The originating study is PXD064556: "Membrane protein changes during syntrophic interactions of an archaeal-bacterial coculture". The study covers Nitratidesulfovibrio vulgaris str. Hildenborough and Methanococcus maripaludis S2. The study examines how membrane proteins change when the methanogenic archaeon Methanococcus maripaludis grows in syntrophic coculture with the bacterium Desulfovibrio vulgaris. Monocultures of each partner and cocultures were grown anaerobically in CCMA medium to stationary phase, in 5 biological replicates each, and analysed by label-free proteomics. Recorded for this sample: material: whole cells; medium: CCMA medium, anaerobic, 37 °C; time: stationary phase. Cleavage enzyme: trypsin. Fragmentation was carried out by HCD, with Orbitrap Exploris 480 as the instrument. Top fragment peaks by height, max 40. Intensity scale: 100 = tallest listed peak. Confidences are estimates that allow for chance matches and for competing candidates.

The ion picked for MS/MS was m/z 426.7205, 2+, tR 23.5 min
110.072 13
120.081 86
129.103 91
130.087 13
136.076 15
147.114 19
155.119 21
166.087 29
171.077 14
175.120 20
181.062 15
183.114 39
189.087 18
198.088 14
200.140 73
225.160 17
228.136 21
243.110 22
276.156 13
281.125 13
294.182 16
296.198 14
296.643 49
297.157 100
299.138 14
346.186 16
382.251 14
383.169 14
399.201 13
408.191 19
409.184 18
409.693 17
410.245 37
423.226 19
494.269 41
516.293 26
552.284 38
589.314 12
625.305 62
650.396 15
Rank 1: NLMAFEK [high, 99%]
Modifications: none; Theoretical neutral mass: 851.4211 Da; Backbone bonds with an ion: 4 of 6; Species: Methanococcus maripaludis; Neutral mass: 851.426 Da; Stretches of unproven order: N1-L2, M3-A4
Labelled peaks:
- 120.081: immonium F
- 129.103: y1-H2O
- 130.087: y1-NH3
- 147.114: y1
- 200.140: a2
- 228.136: b2
- 276.156: y2
- 423.226: y3
- 625.305: y5